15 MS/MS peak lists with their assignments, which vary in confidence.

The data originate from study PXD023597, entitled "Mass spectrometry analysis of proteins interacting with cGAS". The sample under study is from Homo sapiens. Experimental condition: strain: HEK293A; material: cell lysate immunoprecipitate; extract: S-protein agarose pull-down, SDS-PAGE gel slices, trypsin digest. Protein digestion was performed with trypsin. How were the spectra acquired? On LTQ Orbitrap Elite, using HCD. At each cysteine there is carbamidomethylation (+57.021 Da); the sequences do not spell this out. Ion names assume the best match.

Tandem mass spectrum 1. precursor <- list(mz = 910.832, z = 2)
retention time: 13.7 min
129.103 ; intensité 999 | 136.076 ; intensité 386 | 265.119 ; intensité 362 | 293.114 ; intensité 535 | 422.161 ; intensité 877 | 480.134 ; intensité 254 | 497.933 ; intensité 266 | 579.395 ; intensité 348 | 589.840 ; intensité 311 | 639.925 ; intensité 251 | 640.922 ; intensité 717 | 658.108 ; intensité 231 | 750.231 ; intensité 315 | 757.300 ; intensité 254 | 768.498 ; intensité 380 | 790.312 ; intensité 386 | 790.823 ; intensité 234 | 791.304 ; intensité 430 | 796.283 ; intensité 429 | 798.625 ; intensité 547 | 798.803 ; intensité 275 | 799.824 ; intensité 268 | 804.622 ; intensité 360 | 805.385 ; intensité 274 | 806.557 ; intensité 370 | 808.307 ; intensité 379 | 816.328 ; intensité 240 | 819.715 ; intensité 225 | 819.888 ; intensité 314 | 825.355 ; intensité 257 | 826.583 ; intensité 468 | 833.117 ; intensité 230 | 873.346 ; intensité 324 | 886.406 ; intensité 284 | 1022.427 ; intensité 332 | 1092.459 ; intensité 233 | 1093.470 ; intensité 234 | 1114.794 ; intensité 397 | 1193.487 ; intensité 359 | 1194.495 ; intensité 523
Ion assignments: none
Best match: unknown
Observed mass: 1819.649 Da

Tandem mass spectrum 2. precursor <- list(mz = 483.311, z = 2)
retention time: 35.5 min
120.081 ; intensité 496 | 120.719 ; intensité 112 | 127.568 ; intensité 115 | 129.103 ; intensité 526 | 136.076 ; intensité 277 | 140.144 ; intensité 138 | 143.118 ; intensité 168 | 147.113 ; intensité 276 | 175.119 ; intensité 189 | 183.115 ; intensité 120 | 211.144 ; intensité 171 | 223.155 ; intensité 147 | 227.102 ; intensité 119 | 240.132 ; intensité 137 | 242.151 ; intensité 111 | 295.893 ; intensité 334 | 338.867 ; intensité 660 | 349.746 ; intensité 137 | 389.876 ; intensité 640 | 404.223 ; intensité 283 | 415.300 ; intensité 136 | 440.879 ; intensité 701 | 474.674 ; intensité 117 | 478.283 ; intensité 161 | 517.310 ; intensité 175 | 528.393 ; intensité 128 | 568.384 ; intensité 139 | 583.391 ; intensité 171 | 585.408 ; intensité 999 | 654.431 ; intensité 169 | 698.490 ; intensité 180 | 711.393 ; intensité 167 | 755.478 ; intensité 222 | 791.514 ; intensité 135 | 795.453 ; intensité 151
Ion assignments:
y1 175.119
b2 211.144
y5 583.391
y6 654.431
y7 755.478
Best match: LPTAVVPLR (prob. 0.80)
Observed mass: 964.607 Da

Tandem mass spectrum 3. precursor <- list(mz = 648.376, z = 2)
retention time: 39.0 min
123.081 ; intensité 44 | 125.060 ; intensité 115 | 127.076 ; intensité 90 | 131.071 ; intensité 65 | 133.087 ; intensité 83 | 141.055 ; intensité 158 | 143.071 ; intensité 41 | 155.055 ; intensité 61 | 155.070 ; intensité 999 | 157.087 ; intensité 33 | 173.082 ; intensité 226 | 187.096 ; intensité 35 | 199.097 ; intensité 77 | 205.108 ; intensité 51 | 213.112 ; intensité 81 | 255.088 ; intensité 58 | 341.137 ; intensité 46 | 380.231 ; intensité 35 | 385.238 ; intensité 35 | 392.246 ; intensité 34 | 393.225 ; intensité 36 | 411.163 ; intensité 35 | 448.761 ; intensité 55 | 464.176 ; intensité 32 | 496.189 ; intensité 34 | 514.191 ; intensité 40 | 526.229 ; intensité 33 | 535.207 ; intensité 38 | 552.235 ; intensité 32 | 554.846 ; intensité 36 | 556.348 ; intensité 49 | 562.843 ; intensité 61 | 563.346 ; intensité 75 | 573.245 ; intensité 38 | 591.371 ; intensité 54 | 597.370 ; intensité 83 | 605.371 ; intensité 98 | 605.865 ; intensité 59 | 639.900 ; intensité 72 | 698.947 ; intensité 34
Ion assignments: none
Best match: not identified
Observed mass: 1294.737 Da

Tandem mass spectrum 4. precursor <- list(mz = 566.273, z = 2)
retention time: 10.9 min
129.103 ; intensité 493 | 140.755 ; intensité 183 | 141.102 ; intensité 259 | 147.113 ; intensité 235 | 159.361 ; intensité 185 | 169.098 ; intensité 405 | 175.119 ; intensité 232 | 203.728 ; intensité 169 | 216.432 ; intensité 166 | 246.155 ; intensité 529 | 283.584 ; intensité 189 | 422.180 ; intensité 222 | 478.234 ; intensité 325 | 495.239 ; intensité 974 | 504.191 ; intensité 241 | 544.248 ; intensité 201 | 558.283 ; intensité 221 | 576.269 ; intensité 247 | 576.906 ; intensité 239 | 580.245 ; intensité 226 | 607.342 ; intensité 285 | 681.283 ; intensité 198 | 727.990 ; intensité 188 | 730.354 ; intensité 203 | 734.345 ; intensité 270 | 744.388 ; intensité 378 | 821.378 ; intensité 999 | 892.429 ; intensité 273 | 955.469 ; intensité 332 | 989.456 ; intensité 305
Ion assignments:
int AP-CO 141.102
int AP 169.098
y1 175.119
y2 246.155
y11++ 495.239
y6 576.269
y8 734.345
y9 821.378
y10 892.429
y11 989.456
Best match: AAPASSAGASDAR (prob. 0.98)
Observed mass: 1130.531 Da
Residues whose order the peaks leave open: S6-A7, G8-D11

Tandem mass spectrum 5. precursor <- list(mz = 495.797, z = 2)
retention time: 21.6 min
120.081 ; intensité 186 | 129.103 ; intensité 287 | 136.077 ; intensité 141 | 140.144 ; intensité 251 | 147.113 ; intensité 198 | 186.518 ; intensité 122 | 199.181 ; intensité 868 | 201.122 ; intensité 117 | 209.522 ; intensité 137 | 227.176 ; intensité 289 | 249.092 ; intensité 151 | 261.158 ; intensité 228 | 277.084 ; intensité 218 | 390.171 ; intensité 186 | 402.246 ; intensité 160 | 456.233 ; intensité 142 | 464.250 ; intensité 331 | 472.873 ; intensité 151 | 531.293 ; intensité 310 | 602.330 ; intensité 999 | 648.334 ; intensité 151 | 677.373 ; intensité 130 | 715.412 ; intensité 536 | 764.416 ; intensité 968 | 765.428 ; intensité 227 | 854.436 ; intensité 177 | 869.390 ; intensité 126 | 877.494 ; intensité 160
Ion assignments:
y1-H2O 129.103
y1 147.113
a2 199.181
b2 227.176
y2 261.158
y6 677.373
y7 764.416
y8 877.494
Best match: IISTTTLNK (prob. 0.90)
Observed mass: 989.579 Da
Residues whose order the peaks leave open: T4-L7

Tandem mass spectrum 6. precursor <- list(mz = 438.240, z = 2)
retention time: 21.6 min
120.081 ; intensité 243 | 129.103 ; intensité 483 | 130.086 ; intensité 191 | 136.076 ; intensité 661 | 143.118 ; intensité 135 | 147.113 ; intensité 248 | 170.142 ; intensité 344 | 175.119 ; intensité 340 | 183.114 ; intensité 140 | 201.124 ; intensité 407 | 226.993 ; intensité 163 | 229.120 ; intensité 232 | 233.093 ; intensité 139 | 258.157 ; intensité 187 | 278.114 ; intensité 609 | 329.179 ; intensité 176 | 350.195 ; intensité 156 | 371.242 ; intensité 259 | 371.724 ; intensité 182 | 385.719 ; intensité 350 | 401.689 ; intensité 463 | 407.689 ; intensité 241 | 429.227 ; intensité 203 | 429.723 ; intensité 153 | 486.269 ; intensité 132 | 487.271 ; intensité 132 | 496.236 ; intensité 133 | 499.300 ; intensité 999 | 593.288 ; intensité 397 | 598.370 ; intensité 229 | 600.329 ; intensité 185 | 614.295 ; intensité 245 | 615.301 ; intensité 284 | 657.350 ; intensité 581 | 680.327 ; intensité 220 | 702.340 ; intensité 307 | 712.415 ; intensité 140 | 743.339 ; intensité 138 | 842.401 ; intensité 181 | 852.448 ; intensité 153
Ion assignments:
Y immonium 136.076
y1 175.119
b2 278.114
p-NH3++ 429.723
y4 499.300
y5 598.370
y6 712.415
Best match: YNVPLNR (prob. 0.70)
Observed mass: 874.465 Da

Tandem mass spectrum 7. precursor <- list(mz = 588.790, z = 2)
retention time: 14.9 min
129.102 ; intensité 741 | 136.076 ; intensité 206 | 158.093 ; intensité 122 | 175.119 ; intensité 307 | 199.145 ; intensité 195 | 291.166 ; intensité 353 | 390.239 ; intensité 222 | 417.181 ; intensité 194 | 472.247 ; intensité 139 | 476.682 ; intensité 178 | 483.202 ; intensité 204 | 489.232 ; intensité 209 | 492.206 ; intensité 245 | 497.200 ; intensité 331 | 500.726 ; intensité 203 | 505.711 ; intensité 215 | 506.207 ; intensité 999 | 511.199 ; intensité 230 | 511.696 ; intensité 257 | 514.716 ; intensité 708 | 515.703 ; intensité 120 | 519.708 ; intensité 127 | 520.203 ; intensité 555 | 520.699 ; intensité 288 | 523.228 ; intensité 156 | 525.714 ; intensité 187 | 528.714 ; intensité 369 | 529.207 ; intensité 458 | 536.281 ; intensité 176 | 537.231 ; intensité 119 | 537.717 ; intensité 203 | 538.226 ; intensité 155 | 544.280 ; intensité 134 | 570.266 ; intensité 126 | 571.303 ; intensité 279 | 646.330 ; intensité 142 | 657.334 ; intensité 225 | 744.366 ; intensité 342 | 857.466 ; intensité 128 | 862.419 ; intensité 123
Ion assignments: none
Best match: none found
Observed mass: 1175.565 Da

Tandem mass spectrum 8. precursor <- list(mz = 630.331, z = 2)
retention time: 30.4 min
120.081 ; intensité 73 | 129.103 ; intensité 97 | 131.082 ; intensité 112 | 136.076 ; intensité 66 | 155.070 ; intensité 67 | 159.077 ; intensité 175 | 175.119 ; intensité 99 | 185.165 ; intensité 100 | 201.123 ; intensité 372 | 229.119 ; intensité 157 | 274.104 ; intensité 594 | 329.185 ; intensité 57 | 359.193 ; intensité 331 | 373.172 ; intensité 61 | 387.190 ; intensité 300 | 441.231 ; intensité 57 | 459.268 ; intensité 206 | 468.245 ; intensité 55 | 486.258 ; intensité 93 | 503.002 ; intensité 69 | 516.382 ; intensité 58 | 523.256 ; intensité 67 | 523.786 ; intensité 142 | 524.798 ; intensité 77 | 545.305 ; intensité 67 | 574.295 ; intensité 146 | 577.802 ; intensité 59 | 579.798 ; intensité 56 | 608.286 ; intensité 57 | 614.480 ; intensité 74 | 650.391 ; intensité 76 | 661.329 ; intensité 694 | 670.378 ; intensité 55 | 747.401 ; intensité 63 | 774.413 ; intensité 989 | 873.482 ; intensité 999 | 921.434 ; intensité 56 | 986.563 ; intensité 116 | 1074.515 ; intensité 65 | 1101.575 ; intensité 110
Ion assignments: none
Best match: unassigned
Observed mass: 1258.647 Da

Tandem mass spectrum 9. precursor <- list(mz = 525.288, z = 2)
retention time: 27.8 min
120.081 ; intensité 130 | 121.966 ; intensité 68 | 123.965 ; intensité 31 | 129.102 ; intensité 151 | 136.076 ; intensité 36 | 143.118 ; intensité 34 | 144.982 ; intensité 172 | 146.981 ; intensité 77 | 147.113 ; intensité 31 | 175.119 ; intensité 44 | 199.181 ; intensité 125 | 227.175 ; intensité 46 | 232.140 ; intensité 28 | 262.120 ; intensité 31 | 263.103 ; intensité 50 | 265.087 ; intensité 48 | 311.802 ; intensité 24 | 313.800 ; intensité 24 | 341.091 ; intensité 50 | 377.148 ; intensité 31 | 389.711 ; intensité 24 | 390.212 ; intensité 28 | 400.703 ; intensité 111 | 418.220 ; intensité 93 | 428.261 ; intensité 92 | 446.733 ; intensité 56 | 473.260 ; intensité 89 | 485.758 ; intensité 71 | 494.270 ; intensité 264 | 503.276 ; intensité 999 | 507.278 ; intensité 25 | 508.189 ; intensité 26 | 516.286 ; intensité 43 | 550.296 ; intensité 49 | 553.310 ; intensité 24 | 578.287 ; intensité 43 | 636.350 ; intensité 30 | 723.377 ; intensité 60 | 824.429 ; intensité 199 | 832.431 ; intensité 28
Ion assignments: none
Best match: unidentified
Observed mass: 1048.561 Da

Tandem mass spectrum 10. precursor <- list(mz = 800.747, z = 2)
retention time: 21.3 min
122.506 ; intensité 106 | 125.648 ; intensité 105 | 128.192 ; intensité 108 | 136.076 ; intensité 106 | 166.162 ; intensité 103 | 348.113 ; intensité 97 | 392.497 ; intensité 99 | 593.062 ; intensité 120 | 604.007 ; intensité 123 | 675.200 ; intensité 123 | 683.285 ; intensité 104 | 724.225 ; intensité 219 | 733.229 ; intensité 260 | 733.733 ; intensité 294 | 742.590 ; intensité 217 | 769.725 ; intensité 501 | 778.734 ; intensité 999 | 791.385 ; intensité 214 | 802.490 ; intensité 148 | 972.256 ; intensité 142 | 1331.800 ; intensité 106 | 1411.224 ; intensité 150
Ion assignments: none
Best match: no peptide assigned
Observed mass: 1599.479 Da

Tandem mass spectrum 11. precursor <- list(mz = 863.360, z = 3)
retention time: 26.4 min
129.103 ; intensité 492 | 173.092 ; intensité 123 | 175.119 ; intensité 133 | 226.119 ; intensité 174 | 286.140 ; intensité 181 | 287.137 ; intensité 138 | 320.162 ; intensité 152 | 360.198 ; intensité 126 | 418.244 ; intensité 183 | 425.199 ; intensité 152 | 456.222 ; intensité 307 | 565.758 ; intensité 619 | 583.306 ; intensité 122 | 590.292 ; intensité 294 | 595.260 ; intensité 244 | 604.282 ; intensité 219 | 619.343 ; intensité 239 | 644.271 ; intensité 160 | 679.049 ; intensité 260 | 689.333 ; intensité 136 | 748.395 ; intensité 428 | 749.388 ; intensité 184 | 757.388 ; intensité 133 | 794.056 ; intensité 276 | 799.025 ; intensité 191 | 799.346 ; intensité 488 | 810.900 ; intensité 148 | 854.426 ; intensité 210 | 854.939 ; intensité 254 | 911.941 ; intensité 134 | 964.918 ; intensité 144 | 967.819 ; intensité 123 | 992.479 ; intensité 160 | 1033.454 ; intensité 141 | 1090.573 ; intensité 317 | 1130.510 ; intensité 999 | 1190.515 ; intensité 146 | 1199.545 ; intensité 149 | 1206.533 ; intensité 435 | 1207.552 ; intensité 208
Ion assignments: none
Best match: unidentified
Observed mass: 2587.058 Da

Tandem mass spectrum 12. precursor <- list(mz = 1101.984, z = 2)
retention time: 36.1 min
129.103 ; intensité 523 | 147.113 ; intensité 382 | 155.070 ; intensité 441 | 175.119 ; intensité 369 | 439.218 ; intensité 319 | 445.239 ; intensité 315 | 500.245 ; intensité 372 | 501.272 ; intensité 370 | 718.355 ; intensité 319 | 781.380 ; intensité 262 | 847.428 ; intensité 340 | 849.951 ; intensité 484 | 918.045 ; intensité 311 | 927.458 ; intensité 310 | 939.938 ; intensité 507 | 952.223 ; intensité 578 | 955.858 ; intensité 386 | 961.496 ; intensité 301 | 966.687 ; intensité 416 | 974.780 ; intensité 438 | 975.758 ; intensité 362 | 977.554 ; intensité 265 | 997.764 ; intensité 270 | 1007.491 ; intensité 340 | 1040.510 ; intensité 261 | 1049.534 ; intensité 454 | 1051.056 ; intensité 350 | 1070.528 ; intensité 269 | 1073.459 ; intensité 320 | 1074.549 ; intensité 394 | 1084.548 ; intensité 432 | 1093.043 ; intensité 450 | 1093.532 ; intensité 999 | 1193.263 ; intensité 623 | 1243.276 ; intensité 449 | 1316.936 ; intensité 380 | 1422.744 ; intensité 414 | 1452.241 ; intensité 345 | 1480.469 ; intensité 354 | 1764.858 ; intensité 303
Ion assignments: none
Best match: unidentified
Observed mass: 2201.953 Da

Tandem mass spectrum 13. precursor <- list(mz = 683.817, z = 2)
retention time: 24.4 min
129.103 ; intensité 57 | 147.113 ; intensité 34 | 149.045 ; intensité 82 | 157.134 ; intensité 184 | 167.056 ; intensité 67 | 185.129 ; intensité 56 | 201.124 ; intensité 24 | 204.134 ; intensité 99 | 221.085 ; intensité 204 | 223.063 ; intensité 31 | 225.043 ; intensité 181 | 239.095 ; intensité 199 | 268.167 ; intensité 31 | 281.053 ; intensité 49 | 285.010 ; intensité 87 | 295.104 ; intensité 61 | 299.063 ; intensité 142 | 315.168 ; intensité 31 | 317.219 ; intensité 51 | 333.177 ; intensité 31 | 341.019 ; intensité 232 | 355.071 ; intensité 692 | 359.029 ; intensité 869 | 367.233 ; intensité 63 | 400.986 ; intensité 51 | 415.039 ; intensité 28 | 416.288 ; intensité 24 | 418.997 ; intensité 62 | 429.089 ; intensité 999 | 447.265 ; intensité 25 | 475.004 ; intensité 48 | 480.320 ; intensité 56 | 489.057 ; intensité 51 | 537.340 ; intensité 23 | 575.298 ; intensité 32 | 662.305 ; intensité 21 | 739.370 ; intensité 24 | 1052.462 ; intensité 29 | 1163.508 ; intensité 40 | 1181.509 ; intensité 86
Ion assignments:
y1-H2O 129.103
y1 147.113
y2 204.134
b3 315.168
y3 333.177
y11 1052.462
b12 1163.508
Best match: GEKGSKGDSGMEGK (prob. 0.55)
Observed mass: 1365.619 Da

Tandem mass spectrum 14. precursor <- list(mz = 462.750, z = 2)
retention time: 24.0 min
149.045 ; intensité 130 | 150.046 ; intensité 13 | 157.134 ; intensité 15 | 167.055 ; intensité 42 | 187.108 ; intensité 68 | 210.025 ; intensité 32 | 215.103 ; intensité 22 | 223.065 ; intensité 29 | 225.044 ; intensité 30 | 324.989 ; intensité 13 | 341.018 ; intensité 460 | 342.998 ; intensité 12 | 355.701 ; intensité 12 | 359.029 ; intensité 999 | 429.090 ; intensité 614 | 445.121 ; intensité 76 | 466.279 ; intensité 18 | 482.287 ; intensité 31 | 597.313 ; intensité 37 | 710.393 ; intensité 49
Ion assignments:
a2 187.108
b2 215.103
y6++ 355.701
y4 482.287
y5 597.313
y6 710.393
Best match: DVLDGHLR (prob. 0.75)
Observed mass: 923.485 Da

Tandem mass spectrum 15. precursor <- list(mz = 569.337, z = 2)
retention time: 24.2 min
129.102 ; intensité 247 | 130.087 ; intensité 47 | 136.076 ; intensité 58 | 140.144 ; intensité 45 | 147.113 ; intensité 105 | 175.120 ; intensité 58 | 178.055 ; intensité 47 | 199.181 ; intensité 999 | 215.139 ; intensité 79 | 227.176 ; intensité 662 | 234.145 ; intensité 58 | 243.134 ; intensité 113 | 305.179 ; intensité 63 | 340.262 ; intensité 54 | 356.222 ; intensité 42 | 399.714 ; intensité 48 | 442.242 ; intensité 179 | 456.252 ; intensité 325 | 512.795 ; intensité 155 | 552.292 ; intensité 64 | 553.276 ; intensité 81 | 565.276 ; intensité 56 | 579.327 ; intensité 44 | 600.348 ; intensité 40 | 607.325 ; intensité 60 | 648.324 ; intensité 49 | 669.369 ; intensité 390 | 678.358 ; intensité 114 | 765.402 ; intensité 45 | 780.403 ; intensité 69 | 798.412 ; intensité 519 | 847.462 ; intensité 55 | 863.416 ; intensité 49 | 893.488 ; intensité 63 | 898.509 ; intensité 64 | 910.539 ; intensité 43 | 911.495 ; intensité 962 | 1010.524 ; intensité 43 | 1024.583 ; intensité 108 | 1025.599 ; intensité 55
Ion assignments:
y1-H2O 129.102
y1-NH3 130.087
y1 147.113
a2 199.181
int LE-CO 215.139
b2 227.176
int LE 243.134
b3 340.262
y7++ 399.714
y8++ 456.252
y9++ 512.795
y6 669.369
y7-H2O 780.403
y7 798.412
y8-H2O 893.488
y8 911.495
y9 1024.583
Best match: LLLERSHAAK (prob. 0.65)
Observed mass: 1136.659 Da